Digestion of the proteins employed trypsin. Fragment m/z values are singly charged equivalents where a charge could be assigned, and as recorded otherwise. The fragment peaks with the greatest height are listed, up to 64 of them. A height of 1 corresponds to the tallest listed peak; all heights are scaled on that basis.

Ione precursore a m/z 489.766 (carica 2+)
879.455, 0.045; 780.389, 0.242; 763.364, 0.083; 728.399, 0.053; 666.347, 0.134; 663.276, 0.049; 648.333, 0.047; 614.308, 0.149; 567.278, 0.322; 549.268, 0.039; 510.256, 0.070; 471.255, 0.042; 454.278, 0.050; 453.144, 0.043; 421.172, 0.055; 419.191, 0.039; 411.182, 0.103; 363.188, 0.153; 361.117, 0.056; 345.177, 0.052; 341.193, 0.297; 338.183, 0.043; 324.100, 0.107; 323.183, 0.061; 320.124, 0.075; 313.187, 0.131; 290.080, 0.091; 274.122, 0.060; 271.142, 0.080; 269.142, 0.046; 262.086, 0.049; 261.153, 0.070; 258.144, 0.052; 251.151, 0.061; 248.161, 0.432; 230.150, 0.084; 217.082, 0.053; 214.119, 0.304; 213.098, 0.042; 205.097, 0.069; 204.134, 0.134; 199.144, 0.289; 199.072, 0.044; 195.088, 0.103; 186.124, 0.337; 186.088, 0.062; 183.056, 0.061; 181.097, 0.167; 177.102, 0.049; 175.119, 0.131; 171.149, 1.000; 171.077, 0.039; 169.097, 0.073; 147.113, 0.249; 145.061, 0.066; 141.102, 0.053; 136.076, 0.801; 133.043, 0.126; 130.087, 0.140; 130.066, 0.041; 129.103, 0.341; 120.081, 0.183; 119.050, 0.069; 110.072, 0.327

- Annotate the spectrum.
  147.113 → y1
248.161 → y2
363.188 → y3
510.256 → y4
567.278 → y5
666.347 → y6
780.389 → y7
879.455 → y8
199.144 → b2
313.187 → b3
129.103 → y1-18
130.087 → y1-17
230.150 → y2-18
345.177 → y3-18
549.268 → y5-18
648.333 → y6-18
763.364 → y7-17
171.149 → a2
177.102 → int GF-28
186.124 → int VN-28
199.072 → int DT-18
205.097 → int GF
214.119 → int VN
217.082 → int DT
271.142 → int NVG
320.124 → int GFD
419.191 → int VGFD
421.172 → int GFDT
120.081 → Imm-F

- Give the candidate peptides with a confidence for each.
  {"VVNVGFDTK": "99%"}

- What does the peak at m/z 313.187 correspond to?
  The m/z 313.187 peak is b3, meaning the first 3 residues (VVN), charge 1+.

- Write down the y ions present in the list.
  y1, y2, y3, y4, y5, y6, y7 and y8.

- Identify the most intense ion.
  The peak at m/z 171.149 is a2: the first 2 residues (VV), charge 1+, minus CO.

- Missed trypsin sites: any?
  No missed sites.